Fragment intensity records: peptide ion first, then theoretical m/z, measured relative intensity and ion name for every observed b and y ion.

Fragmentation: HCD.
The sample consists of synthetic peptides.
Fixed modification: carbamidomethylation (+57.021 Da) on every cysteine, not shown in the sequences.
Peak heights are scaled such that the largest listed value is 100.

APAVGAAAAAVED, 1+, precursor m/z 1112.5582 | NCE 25
169.097	2	b2
240.134	3	b3
263.087	1	y2
339.203	7	b4
362.156	1	y3
396.224	17	b5
433.193	1	y4
467.261	36	b6
504.230	2	y5
538.298	62	b7
575.267	2	y6
609.336	81	b8
646.304	5	y7
680.373	100	b9
717.341	2	y8
751.410	99	b10
774.363	6	y9
850.478	82	b11
873.431	5	y10
944.468	2	y11
979.521	30	b12
1041.521	3	y12

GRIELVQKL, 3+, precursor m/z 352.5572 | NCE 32
132.102	9	y1
214.130	38	b2
244.166	2	y4++
260.197	33	y2
327.214	19	b3
388.255	7	y3
456.257	100	b4
487.324	7	y4
569.341	35	b5
600.408	1	y5
668.409	2	b6

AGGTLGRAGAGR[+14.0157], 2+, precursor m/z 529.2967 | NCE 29
129.066	7	b2
186.087	19	b3
189.135	79	y1
246.156	7	y2
287.135	62	b4
301.180	8	y6++
329.691	20	y7++
374.215	53	y4
386.233	19	y8++
400.219	20	b5
436.757	8	y9++
445.252	100	y5
457.241	7	b6
465.267	20	y10++
493.778	10	y11++
613.342	45	b7
684.379	11	b8
741.400	9	b9
812.437	12	b10
869.459	93	b11